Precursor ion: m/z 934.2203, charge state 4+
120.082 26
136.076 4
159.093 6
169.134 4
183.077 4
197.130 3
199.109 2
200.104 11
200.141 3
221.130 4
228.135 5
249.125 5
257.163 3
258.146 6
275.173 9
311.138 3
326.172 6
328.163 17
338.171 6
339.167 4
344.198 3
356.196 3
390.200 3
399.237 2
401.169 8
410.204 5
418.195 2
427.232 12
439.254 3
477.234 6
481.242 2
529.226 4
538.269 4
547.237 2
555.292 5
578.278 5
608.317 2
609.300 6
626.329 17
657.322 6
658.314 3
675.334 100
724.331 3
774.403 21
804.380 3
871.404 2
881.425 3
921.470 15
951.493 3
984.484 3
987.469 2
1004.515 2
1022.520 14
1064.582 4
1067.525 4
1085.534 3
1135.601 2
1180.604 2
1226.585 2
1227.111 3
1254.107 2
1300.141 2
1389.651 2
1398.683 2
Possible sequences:
1) AQQVQAPVELYSDWLSVGHVDEFLTFVPTSDQK [high]
Modified residues: none
Molecular formula: C170H253N41O54
Precursor mass error: +5.6 ppm
Protein match: Protein-arginine deiminase type-1 (PADI1, Q9ULC6)
Taxon: Homo sapiens
Measured neutral mass: 3732.852 Da
Residues the ladder does not order: A1-Q2, P7-E9, S12-F23, Q32-K33
Peaks accounted for:
120.082 26 Imm-F
136.076 4 Imm-Y
159.093 6 Imm-W
169.134 4 internal-PV-CO
183.077 4 b(2)-NH3
197.130 3 internal-PV
199.109 2 internal-PT
200.104 11 b(2)
200.141 3 internal-QV-CO
221.130 4 internal-TF-CO
228.135 5 internal-QV
249.125 5 internal-TF
257.163 3 y(2)-H2O
258.146 6 y(2)-NH3
275.173 9 y(2)
311.138 3 b(3)-NH3
326.172 6 internal-PVE
328.163 17 b(3)
338.171 6 y(6)++
339.167 4 ?
344.198 3 internal-FVP
356.196 3 internal-QQV
390.200 3 y(3)
399.237 2 a(4)
401.169 8 internal-PTSD
410.204 5 b(4)-NH3
418.195 2 ?
427.232 12 b(4)
439.254 3 internal-PVEL
477.234 6 y(4)
481.242 2 ?
529.226 4 internal-PTSDQ
538.269 4 b(5)-NH3
547.237 2 ?
555.292 5 b(5)
578.278 5 y(5)
608.317 2 b(6)-H2O
609.300 6 b(6)-NH3
626.329 17 b(6)
657.322 6 y(6)-H2O
658.314 3 y(6)-NH3
675.334 100 y(6)
724.331 3 ?
774.403 21 y(7)
804.380 3 ?
871.404 2 ?
881.425 3 ?
921.470 15 y(8)
951.493 3 b(9)
984.484 3 ?
987.469 2 ?
1004.515 2 y(9)-H2O
1022.520 14 y(9)
1064.582 4 b(10)
1067.525 4 ?
1085.534 3 ?
1135.601 2 y(10)
1180.604 2 ?
1226.585 2 ?
1227.111 3 ?
1254.107 2 y(22)++
1300.141 2 b(23)++
1389.651 2 ?
1398.683 2 b(25)-NH3++

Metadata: The sample originates from Homo sapiens. Protease: trypsin. How were the ions fragmented? By HCD.